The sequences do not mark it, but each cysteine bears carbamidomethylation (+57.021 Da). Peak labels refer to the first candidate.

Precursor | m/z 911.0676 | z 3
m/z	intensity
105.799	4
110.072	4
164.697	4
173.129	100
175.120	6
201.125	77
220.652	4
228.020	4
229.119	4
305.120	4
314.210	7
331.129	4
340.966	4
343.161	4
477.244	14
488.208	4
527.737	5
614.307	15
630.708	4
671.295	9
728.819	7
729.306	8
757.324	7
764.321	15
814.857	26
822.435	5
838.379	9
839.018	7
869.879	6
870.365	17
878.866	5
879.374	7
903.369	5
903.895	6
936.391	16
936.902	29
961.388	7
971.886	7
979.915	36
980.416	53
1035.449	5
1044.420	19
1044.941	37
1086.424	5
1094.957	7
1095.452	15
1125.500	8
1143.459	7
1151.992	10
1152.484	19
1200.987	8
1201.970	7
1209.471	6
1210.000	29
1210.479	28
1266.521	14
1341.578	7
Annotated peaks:
  175.12 y1
  477.24 y4
  614.31 y5
  838.38 y7
  527.74 y9^2
  1125.50 y10
  1341.58 y12
  671.30 y12^2
  728.82 y13^2
  764.32 y14^2
  814.86 y15^2
  878.87 y16^2
  936.39 y17^2
  979.92 y18^2
  1044.42 y19^2
  1094.96 y20^2
  1151.99 y21^2
  1209.47 y22^2
  201.13 b2
  314.21 b3
  869.88 y16-H2O^2
  870.37 y16-NH3^2
  1086.42 y20-NH3^2
  1143.46 y21-NH3^2
  1200.99 y22-NH3^2
  173.13 a2
  229.12 int(LD)
  343.16 int(LDN)
  110.07 immonium H
  879.37 y16^2+i
  980.42 y18^2+i
  1095.45 y20^2+i
Possible peptides:
#1 SLLDNTESDQTADTDASESHHSTNR (firm, 99%)
Formula: C106H167N35O50 | Monoisotopic mass: 2730.1601 Da | Precursor mass error: +7.6 ppm | Intensity explained: 67% | Protein match: RNA-binding protein FXR1 (FXR1, P51114) | Protein positions: 478-502 | Order not shown by the fragments: S1-L2, T14-D15, S17-E18, S19-H20, S22-N24

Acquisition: Species: Homo sapiens. The sample: method: Q Exactive, LC-MS/MS. Acquired with HCD fragmentation.